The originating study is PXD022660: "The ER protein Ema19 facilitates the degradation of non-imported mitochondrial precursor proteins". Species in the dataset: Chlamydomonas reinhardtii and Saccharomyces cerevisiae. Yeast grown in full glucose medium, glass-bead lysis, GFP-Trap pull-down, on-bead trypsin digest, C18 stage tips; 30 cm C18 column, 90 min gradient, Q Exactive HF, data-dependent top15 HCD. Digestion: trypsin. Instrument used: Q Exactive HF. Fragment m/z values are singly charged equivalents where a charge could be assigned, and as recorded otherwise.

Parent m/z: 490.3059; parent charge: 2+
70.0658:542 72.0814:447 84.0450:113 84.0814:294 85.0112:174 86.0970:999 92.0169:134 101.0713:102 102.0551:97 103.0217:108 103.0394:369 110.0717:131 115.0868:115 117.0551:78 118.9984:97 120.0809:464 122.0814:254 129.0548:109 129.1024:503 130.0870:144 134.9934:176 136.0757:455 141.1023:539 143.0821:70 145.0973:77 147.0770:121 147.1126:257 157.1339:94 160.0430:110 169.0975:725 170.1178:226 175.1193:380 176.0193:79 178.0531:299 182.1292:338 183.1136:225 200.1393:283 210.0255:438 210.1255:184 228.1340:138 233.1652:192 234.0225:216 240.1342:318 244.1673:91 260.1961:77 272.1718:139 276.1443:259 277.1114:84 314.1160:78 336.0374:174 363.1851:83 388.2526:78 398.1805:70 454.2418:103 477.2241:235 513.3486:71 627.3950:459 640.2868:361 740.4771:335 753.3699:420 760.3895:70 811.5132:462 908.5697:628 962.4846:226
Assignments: 147.1126 y1+, 244.1673 y2+, 513.3486 y4+, 627.3950 y5+, 740.4771 y6+, 811.5132 y7+, 908.5697 y8+, 169.0975 b2+, 240.1342 b3+, 129.1024 y1-H2O+, 130.0870 y1-NH3+, 141.1023 a2+, 70.0658 imm. P, 84.0814 imm. K-NH3, 86.0970 imm. L/I
Sequence: APAINLRPK, high
Modified residues: none
Share of listed intensity explained: 41%
Backbone bonds with an ion: 7 of 8
Protein match: Sphingolipid C4-hydroxylase SUR2 (SUR2, P38992)
Location: 31-39
Protein's organism: Saccharomyces cerevisiae
Observed mass: 978.597 Da
Residues the ladder does not order: L6-R7